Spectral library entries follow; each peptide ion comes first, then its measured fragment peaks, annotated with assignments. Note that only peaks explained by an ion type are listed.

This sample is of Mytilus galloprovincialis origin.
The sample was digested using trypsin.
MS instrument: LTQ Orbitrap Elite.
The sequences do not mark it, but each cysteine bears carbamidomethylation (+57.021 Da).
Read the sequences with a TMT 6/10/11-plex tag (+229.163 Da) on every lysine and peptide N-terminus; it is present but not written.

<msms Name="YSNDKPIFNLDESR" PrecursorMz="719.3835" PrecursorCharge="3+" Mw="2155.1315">
<m_z>120.080 136.075 158.092 175.118 230.169 245.124 262.150 365.237 373.182 391.193 393.232 480.263 506.220 594.306 674.361 709.333 733.345 880.410 883.472 993.489 1066.590 1090.548 1248.726 1276.729 1447.798</m_z>
<y>95 98 119 263 999 84 304 94 47 361 113 61 42 54 38 382 68 83 43 56 153 325 107 89 123</y>
<annotation>"immonium F" "immonium Y" "y1-NH3" "y1" "tag ion" "y2-NH3" "y2" "a1" "y3-H2O" "y3" "b1" "b2" "y4" "b3" "internal-SNDK" "b4" "y6" "y7" "b11 2+" "y8" "b5" "y9" "a7" "b7" "y10"</annotation>
</msms>
How sure: 99%

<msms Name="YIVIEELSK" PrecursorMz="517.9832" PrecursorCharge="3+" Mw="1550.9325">
<m_z>102.054 215.138 230.170 243.134 365.237 376.275 393.233 463.306 478.321 506.316 558.381 576.390 605.384 705.433 718.470 847.508</m_z>
<y>228 95 437 66 100 244 480 733 150 947 135 287 999 137 331 277</y>
<annotation>"immonium E" "internal-IE-CO" "tag ion" "internal-IE" "a1" "y1" "b1" "y2" "a2" "b2" "y3-H2O" "y3" "b3" "y4" "b4" "b5"</annotation>
</msms>
How sure: 99%

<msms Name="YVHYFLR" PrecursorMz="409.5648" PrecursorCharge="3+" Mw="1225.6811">
<m_z>110.070 112.086 120.080 136.075 158.091 175.117 209.138 230.168 233.163 237.132 261.157 271.175 273.132 283.142 288.201 301.127 311.136 315.181 365.236 393.231 400.195 418.241 435.268 464.303 492.298 581.304 598.330 601.361 629.356 735.388</m_z>
<y>999 14 144 476 71 261 12 421 109 19 28 158 35 154 89 24 77 14 327 820 12 45 253 215 468 31 329 42 68 71</y>
<annotation>"immonium H" "immonium R-NH3" "immonium F" "immonium Y" "y1-NH3" "y1" "internal-VH-CO" "tag ion" "internal-FL-CO" "internal-VH" "internal-FL" "y2-NH3" "internal-HY-CO" "internal-YF-CO" "y2" "internal-HY" "internal-YF" "b3 2+" "a1" "b1" "internal-VHY" "y3-NH3" "y3" "a2" "b2" "y4-NH3" "y4" "a3" "b3" "y5"</annotation>
</msms>
How sure: 99%

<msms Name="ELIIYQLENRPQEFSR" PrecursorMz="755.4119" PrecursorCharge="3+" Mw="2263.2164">
<m_z>112.086 120.080 136.076 158.092 175.119 199.180 226.118 227.175 230.170 243.133 245.125 292.129 331.217 355.161 359.212 405.213 409.218 444.301 472.295 557.386 585.379 666.316 698.463 746.342 763.371 861.527 902.444 1016.487 1033.506 1145.531 1258.615 1386.668 1549.736</m_z>
<y>80 151 594 80 404 144 128 128 656 82 76 128 253 124 486 68 154 114 696 124 999 82 746 97 690 274 66 160 148 188 164 126 350</y>
<annotation>"immonium R-NH3" "immonium F" "immonium Y" "y1-NH3" "y1" "internal-LI-CO" "internal-PQ" "internal-LI" "tag ion" "internal-LE" "y2-NH3" "internal-YQ" "a1" "internal-PQE" "b1" "internal-IYQ" "y3" "a2" "b2" "a3" "b3" "y5" "b4" "y6-NH3" "y6" "b5" "y7-NH3" "y8-NH3" "y8" "y9-NH3" "y10-NH3" "y11-NH3" "y12-NH3"</annotation>
</msms>
How sure: 99%